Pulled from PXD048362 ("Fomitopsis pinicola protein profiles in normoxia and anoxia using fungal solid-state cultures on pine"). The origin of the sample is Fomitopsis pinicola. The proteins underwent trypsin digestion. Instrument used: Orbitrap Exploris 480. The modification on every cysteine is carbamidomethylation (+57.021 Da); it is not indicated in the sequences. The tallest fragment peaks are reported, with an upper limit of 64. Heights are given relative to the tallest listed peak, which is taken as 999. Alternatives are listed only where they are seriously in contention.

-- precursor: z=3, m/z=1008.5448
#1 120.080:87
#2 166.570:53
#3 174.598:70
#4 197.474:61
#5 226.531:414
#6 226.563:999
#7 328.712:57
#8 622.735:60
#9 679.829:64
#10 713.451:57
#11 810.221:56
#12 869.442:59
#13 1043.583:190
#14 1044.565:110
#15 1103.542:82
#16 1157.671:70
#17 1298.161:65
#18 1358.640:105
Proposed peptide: RPSVLFEGCGPGTPVSLLIGSDAPLVVSAK (confidence 0.60)
Observed mass: 3022.613 Da
Assigned peaks:
* 120.080 = immonium F
* 679.829 = b13++
* 713.451 = y7
* 869.442 = b8-NH3
* 1043.583 = y11
* 1103.542 = b10
* 1358.640 = b13